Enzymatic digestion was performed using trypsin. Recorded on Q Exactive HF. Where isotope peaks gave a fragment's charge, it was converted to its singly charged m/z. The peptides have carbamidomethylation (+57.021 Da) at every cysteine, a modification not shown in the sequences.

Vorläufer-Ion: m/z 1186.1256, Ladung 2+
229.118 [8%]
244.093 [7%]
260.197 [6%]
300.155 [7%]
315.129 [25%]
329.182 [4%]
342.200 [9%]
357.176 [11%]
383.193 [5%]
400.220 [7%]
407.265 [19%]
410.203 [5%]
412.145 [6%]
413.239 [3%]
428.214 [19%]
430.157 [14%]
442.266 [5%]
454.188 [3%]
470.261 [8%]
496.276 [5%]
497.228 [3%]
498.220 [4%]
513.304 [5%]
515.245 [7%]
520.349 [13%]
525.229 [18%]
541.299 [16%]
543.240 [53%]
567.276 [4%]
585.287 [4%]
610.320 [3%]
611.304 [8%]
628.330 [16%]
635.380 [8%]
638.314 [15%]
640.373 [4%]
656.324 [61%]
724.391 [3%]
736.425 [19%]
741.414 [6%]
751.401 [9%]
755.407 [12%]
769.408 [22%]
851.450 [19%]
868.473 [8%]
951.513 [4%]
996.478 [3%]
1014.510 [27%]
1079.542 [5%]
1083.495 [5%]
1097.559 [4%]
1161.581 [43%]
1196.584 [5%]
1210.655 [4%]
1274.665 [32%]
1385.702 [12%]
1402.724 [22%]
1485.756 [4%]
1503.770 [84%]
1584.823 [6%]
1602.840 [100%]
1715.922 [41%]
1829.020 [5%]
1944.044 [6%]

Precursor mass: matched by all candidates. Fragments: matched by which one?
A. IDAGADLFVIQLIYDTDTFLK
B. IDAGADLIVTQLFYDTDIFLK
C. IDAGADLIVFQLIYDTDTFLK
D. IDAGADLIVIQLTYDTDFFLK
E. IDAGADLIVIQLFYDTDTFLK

Candidate B.

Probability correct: 0.99
Peak assignments:
b2	229.12
internal DAG	244.09
y2	260.20
b3	300.16
internal DAGA	315.13
a4	329.18
internal DLI	342.20
b4	357.18
a5	400.22
y3	407.27
b5-H2O	410.20
internal ADLI	413.24
b5	428.21
internal IVTQ	442.27
a6	515.25
y4	520.35
b6-H2O	525.23
b6	543.24
a7	628.33
y5	635.38
b7-H2O	638.31
b7	656.32
y6	736.43
a8	741.41
b8-H2O	751.40
b8	769.41
y7	851.45
b9	868.47
b10-H2O	951.51
y8	1014.51
y9	1161.58
y10	1274.67
y11-NH3	1385.70
y11	1402.72
y12-H2O	1485.76
y12	1503.77
y13-H2O	1584.82
y13	1602.84
y14	1715.92
y15	1829.02
y16	1944.04